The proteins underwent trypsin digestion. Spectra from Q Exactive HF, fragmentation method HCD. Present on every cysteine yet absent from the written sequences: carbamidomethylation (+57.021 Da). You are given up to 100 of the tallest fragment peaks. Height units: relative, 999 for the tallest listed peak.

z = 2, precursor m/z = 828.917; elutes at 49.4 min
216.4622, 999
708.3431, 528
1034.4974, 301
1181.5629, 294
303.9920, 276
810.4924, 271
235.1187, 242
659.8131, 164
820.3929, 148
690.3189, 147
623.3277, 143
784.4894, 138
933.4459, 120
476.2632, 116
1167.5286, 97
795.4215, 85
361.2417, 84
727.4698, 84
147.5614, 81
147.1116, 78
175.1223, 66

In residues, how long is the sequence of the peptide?
15 residues in total.

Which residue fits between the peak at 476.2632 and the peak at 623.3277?
The separation is 147.0645, consistent with phenylalanine (F) at residue mass 147.0684.

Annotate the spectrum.
147.11	y1
361.24	y3
933.45	y8
1034.50	y9
1181.56	y10
659.81	y11^2
708.34	y12^2
476.26	b5
623.33	b6
795.42	b8
1167.53	b11
690.32	b13-18^2
820.39	prec-17^2
235.12	int PH

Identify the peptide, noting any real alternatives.
1. IGAPHFTAQDEETLK	99%

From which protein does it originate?
Phosphodiesterase (pde6a, Q800E7), residues 199 to 213.